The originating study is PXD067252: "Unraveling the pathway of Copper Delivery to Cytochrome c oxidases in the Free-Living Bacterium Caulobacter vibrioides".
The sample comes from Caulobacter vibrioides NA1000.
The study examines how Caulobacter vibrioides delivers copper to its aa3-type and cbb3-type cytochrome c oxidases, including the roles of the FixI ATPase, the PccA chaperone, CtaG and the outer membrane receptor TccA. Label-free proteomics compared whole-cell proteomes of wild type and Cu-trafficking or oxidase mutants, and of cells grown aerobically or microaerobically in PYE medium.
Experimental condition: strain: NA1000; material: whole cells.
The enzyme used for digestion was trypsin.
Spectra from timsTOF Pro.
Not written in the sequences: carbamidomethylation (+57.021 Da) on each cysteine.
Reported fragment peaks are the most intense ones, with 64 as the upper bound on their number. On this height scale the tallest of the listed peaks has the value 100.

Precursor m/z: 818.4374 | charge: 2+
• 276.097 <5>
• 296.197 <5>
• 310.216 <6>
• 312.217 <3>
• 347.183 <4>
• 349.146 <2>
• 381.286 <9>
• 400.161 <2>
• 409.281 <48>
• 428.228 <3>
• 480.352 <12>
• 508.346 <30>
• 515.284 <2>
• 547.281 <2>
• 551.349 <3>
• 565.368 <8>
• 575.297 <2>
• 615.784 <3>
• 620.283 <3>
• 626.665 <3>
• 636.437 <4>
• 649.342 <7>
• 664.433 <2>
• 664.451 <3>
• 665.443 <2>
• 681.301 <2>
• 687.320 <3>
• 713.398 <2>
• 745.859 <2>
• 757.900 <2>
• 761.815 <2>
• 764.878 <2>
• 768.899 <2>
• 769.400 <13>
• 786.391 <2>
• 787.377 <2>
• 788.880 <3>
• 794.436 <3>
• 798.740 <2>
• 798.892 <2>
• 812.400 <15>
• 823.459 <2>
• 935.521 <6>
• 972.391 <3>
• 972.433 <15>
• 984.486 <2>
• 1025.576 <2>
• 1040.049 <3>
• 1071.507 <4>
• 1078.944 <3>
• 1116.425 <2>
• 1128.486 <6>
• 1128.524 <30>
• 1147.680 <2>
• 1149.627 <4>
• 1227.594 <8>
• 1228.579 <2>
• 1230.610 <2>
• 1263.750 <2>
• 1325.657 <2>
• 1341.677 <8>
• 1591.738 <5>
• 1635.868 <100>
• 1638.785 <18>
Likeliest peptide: VPVLVGVCYGFVGNR
Estimated probability: 99%
Other possibilities: none
Calculated monoisotopic mass: 1634.8603 Da
Precursor mass error: -0.0 ppm
Explained intensity: 64%
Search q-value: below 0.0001
Protein: Multifunctional fatty acid oxidation complex subunit alpha FadJ (fadJ, A0A0H3CEI3)
Location: 478-492
Species: Caulobacter vibrioides
Neutral mass: 1634.860 Da
Order not fixed by the main ion series: P2-V3, G10-R15
Fragment matches: 296.20: b3; 381.29: a4; 409.28: b4; 428.23: y4-NH3; 480.35: a5; 508.35: b5; 565.37: b6; 575.30: y5-NH3; 649.34: y6; 664.43: b7; 768.90: y14++; 812.40: y7; 972.43: y8; 1071.51: y9; 1128.52: y10; 1227.59: y11; 1635.87: precursor